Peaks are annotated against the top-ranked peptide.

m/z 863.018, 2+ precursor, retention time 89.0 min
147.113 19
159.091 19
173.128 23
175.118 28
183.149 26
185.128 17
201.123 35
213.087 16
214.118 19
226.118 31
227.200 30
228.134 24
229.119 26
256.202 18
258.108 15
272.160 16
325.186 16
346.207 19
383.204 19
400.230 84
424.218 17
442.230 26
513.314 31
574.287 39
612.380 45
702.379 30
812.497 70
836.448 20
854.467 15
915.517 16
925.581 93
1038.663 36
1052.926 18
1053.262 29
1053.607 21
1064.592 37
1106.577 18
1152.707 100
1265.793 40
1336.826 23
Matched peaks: 173.128 (internal SL-CO); 175.118 (y1); 185.128 (internal LA); 201.123 (internal SL); 226.118 (internal PQ); 228.134 (internal IN); 258.108 (b3-H2O); 272.160 (internal SLA); 383.204 (y3-NH3); 400.230 (y3); 442.230 (b5-H2O); 513.314 (y4); 612.380 (y5); 812.497 (y7); 925.581 (y8); 1038.663 (y9); 1152.707 (y10); 1265.793 (y11); 1336.826 (y12)
Plausible peptides: {"STSLAINILSIVLPQR": "firm, 99%"}
Theoretical neutral mass: 1724.0196 Da
Intensity explained: 62%
Bonds covered: 10 of 15
Precursor neutral mass: 1724.021 Da
Order taken from the database: S1-L4, S10-I11, P14-Q15

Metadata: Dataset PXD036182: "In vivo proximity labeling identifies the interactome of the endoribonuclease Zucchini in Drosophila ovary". Organism of origin: Drosophila melanogaster. TurboID proximity labeling in Drosophila ovaries was used to map the proximal proteome of the piRNA biogenesis endoribonuclease Zucchini (Zuc). Biotinylated peptides from ovaries expressing Zuc-TurboID were compared with a control TurboID construct, here a nuclear export signal (NES) TurboID. The sample: material: ovary; genotype: transgenic Zucchini-TurboID; treatment: bait: Zucchini-TurboID; extract: streptavidin-enriched biotinylated peptides. Enzyme used for proteolysis: trypsin. Acquisition details: instrument Orbitrap Eclipse, fragmentation HCD.